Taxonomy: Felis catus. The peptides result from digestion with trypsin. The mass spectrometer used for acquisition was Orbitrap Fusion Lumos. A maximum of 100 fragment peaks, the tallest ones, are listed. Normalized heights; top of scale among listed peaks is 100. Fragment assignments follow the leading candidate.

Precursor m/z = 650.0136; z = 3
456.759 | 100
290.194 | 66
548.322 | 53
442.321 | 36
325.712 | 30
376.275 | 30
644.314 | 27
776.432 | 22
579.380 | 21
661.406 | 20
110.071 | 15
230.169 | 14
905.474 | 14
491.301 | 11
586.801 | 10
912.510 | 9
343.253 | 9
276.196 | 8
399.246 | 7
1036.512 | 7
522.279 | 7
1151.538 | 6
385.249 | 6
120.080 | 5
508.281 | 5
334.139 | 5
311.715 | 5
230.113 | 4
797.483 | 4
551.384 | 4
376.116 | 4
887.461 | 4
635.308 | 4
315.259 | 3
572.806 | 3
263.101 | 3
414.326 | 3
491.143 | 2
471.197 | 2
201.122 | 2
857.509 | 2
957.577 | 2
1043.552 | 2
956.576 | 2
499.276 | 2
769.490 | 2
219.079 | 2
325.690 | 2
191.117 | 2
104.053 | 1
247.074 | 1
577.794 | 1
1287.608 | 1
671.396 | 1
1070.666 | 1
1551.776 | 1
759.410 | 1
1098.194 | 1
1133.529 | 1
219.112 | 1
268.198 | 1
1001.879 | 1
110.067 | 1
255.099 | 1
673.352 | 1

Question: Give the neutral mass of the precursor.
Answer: Subtract 1.00728 from the m/z and multiply the result by 3: 1947.019 Da.

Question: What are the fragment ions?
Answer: 376.275 is y1; 491.301 is y2; 548.322 is y3; 661.406 is y4; 776.432 is y5; 905.474 is y6; 1036.512 is y7; 1151.538 is y8; 343.253 is b1; 442.321 is b2; 579.380 is b3; 290.194 is b3 2+; 325.712 is b4 2+; 797.483 is b5; 399.246 is b5 2+; 912.510 is b6; 456.759 is b6 2+; 1043.552 is b7; 522.279 is b7 2+; 586.801 is b8 2+; 644.314 is b9 2+; 759.410 is y5-NH3; 887.461 is y6-H2O; 1133.529 is y8-H2O; 577.794 is b8-H2O 2+; 635.308 is b9-H2O 2+; 315.259 is a1; 414.326 is a2; 551.384 is a3; 769.490 is a5; 191.117 is int. AF-CO; 219.079 is int. DM-CO; 219.112 is int. AF; 247.074 is int. DM; 263.101 is int. FD; 334.139 is int. AFD; 376.116 is int. DME; 471.197 is int. HAFD; 491.143 is int. DMED; 104.053 is imm M; 110.071 is imm H; 120.080 is imm F; 230.169 is cleaved tag

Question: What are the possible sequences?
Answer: [+229.1629]-IVHAFDMEDLGDK[+229.1629]
Match confidence: 99%
Other candidates: none

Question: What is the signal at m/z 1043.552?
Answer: That peak, m/z 1043.552, is b7: the first 7 residues (IVHAFDM), charge 1+.

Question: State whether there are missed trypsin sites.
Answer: Count: 0.